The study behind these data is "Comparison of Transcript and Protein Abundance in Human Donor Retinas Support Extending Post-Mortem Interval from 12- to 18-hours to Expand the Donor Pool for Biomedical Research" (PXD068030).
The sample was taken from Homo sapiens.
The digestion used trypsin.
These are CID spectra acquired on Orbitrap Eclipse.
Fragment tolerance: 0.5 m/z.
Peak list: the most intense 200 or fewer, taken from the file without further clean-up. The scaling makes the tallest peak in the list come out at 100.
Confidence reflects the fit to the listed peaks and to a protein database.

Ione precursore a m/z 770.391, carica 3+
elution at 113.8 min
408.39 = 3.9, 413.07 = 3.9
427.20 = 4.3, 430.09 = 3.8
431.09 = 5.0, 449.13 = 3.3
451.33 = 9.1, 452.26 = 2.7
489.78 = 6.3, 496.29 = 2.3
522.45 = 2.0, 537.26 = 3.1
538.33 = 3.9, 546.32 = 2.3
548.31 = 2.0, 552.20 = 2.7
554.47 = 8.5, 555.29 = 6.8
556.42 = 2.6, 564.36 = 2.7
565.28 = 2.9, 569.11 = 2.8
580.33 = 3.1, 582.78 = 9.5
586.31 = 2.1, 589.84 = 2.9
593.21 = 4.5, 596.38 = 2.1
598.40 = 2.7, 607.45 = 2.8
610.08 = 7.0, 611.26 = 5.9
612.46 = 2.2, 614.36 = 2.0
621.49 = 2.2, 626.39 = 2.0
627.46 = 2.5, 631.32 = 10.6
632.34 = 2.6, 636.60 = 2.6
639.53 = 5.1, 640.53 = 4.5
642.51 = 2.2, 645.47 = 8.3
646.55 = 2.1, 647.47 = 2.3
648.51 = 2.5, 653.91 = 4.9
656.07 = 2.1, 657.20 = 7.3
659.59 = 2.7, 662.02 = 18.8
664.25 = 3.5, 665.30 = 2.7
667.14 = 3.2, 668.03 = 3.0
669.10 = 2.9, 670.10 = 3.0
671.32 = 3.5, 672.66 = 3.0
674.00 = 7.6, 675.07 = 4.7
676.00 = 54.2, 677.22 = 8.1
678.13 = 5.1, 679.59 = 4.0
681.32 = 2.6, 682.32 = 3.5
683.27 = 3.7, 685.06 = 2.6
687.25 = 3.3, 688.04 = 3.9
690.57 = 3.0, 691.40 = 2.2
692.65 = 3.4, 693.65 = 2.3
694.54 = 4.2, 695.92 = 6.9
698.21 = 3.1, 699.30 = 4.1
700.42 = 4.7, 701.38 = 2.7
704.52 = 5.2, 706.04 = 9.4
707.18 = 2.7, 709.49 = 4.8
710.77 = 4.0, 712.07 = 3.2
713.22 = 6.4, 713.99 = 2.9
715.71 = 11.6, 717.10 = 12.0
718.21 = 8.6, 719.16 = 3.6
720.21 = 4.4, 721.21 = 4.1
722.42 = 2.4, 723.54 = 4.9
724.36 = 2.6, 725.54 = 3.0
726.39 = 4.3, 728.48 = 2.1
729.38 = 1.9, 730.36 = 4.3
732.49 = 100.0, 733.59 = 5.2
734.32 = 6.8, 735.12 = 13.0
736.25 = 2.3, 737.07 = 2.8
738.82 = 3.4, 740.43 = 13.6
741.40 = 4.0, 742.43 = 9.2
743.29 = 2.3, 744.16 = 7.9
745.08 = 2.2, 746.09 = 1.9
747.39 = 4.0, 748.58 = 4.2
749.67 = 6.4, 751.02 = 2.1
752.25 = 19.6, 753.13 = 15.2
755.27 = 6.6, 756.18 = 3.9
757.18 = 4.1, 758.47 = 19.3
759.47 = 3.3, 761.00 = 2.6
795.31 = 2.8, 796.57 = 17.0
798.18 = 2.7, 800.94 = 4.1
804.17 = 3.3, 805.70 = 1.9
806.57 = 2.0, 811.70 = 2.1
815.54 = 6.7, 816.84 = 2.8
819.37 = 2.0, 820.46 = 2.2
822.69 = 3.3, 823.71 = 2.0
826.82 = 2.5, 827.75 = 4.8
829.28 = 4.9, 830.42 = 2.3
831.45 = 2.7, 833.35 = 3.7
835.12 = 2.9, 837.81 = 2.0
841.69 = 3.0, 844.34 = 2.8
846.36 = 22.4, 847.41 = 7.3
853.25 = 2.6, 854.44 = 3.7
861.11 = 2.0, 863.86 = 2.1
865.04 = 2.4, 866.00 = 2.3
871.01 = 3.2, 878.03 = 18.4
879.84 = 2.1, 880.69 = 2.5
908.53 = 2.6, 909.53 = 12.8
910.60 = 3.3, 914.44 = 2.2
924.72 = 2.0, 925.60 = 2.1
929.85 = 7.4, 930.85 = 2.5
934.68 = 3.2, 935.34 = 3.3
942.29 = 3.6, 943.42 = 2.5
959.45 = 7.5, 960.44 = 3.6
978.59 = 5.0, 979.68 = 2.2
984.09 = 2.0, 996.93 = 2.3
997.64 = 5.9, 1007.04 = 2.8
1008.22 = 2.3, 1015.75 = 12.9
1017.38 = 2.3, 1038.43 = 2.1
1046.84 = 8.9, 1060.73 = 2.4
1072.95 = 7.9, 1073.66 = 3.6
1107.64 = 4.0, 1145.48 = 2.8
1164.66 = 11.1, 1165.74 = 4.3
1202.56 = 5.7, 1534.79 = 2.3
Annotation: y3 = 427.20, b3 = 546.32, b8^2 = 554.47, b9^2 = 582.78, b4 = 645.47, b4 M+1 = 646.55, b10^2 = 676.00, b11^2 = 732.49, b5-H2O = 740.43, b5-H2O M+1 = 741.40, b5 = 758.47, b5 M+1 = 759.47, b13^2 = 796.57, b6 = 815.54, y7 = 846.36, y7 M+1 = 847.41, b14^2 = 878.03, y8 = 959.45, y8 M+1 = 960.44, b7 = 978.59, b7 M+1 = 979.68, b16^2 = 1015.75, b8 = 1107.64, y9 = 1145.48, b9 = 1164.66, b9 M+1 = 1165.74, y10 = 1202.56
Putative peptide: (tmtpro)-GALVLGYEGWLAGYQM(ox)NF
Probability correct: 90%
Close rivals: none
PTMs: a TMTpro tag on the N-terminus and oxidation on M16
Formula: C102[13C]7H158N22[15N]2O29S
Calculated mass: 2308.1523 Da
Explained intensity: 34%
Bonds covered: 13 of 17
Species: Homo sapiens
Neutral mass: 2308.151 Da
Order not shown by the fragments: G1-L3, A12-G13, N17-F18